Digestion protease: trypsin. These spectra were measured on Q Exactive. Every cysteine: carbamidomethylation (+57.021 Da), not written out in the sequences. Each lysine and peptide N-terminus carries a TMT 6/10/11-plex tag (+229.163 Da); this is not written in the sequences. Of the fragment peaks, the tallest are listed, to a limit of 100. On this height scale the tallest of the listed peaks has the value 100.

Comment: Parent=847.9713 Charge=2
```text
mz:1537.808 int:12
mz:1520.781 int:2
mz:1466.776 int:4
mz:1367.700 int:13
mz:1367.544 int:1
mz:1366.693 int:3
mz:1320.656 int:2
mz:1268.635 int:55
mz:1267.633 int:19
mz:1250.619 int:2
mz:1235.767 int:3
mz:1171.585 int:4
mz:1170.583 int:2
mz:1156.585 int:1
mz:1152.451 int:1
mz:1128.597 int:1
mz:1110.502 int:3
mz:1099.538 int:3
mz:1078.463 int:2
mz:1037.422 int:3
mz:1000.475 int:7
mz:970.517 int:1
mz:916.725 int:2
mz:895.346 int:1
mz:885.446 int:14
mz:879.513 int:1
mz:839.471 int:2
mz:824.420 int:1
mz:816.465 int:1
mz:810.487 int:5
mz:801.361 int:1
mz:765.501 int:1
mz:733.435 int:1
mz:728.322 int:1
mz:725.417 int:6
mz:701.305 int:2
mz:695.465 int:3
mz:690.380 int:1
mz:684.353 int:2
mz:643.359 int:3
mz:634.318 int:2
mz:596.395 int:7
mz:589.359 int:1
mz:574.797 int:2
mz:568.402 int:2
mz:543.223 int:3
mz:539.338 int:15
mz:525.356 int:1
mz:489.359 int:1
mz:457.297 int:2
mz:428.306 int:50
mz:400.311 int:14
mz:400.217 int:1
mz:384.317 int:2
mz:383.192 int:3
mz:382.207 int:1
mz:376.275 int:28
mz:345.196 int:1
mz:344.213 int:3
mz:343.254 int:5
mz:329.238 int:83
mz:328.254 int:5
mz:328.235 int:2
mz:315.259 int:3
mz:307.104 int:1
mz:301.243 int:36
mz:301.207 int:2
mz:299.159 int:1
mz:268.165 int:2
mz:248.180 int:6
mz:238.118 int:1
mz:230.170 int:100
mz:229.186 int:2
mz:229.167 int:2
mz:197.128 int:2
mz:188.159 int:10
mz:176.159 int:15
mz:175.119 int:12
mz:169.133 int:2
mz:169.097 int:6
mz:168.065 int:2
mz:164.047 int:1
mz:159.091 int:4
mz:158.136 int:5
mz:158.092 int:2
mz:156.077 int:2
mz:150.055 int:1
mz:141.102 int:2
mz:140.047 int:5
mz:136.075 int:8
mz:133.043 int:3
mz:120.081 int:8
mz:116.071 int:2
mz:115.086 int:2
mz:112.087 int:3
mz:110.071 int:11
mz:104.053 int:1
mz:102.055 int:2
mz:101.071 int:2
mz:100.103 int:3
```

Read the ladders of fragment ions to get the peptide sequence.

The precursor at m/z 847.9713 with charge 2+ has a neutral mass of 1693.928 Da.

Series: y; read from: C-terminus; start: water plus a proton (19.018):
y1 376.275: +357.257 = K(+229.16)
y2 539.338: +163.063 = Y
y3 725.417: +186.079 = W
y4 885.446: +160.029 = C(+57.02)
y5 1000.475: +115.029 = D
y6 1099.538: +99.063 = V
y7 1170.583: +71.045 = A
y8 1267.633: +97.050 = P
y9 1366.693: +99.060 = V
Remaining mass between the last y ion and MH+: 328.24 = V with the terminal +229.16

Reading the b ions from the N-terminus, with a proton (1.007) as the start:
b1 329.238: +328.231 = V with the terminal +229.16
b2 428.306: +99.068 = V
b3 525.356: +97.050 = P
b4 596.395: +71.039 = A
b5 695.465: +99.070 = V
b6 810.487: +115.022 = D
b7 970.517: +160.030 = C(+57.02)
b8 1156.585: +186.068 = W
From the final b ion to the full peptide (MH+, water subtracted): 520.34 = a gap (could be K(+229.16) + Y, in either order)

The assignment is VVPAVDCWYK, and calculation gives its mass as 1693.927 Da.

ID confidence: 0.99
Ion assignments:
133.043 → imm. C(cam)
136.075 → imm. Y
141.102 → int(PA-CO)
159.091 → imm. W
169.097 → int(PA)
169.133 → int(VP-CO)
197.128 → int(VP)
230.170 → whole tag
268.165 → int(VPA)
301.243 → a1
329.238 → b1
376.275 → y1
383.192 → int(PAVD)
400.311 → a2
428.306 → b2
525.356 → b3
539.338 → y2
543.223 → int(PAVDC)
568.402 → a4
596.395 → b4
634.318 → y8++
695.465 → b5
725.417 → y3
810.487 → b6
885.446 → y4
970.517 → b7
1000.475 → y5
1099.538 → y6
1128.597 → a8
1156.585 → b8
1170.583 → y7
1250.619 → y8-NH3
1267.633 → y8
1366.693 → y9